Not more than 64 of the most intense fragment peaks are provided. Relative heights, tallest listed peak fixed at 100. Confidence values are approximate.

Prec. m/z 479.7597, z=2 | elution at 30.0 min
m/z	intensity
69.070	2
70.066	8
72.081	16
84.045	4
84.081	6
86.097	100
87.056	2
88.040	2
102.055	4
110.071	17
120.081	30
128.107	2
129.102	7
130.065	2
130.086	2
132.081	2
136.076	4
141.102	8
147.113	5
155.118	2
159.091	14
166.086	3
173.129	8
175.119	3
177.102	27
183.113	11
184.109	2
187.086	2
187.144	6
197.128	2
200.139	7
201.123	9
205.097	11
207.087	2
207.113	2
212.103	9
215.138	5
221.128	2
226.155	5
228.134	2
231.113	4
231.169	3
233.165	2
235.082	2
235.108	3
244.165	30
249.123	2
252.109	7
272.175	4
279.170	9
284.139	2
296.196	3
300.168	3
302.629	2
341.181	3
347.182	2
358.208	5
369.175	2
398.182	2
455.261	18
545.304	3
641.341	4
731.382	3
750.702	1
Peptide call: GFLWPNPK
Probability: 0.99
Close rivals: n/a
Calculated monoisotopic mass: 957.5072 Da; Precursor error: -2.5 ppm; Matched intensity: 63%; Bond coverage: 6 of 7; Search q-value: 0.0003; Source protein: Erythrocyte membrane-associated antigen (PF3D7_0703500, Q8IC35); Protein's organism: Plasmodium falciparum; Neutral mass: 957.505 Da
Assigned peaks:
69.070	2	?
70.066	8	Imm-P
72.081	16	?
84.045	4	?
84.081	6	Imm-K-NH3
86.097	100	Imm-L/I
87.056	2	Imm-N
88.040	2	?
102.055	4	?
110.071	17	?
120.081	30	Imm-F
128.107	2	?
129.102	7	y(1)-H2O
130.065	2	?
130.086	2	y(1)-NH3
132.081	2	?
136.076	4	?
141.102	8	?
147.113	5	y(1)
155.118	2	?
159.091	14	Imm-W
166.086	3	?
173.129	8	?
175.119	3	?
177.102	27	a(2)
183.113	11	?
184.109	2	internal PN-CO
187.086	2	b(2)-H2O
187.144	6	?
197.128	2	?
200.139	7	?
201.123	9	?
205.097	11	b(2)
207.087	2	?
207.113	2	?
212.103	9	internal PN
215.138	5	?
221.128	2	?
226.155	5	y(2)-H2O
228.134	2	y(4)^2
231.113	4	?
231.169	3	?
233.165	2	?
235.082	2	?
235.108	3	?
244.165	30	y(2)
249.123	2	?
252.109	7	?
272.175	4	?
279.170	9	?
284.139	2	internal WP
296.196	3	?
300.168	3	b(3)-H2O
302.629	2	?
341.181	3	y(3)-NH3
347.182	2	?
358.208	5	y(3)
369.175	2	?
398.182	2	internal WPN
455.261	18	y(4)
545.304	3	?
641.341	4	y(5)
731.382	3	?
750.702	1	?

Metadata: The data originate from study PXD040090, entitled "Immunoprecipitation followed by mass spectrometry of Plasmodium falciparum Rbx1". This one is from Plasmodium falciparum 3D7. Sample details: genotype: episomal PfRbx1-myc expression; treatment: Myc-Trap immunoprecipitation; extract: anti-Myc immunoprecipitate eluate. For digestion, trypsin was used. The mass spectrometer used was Q Exactive HF, with HCD as the fragmentation method.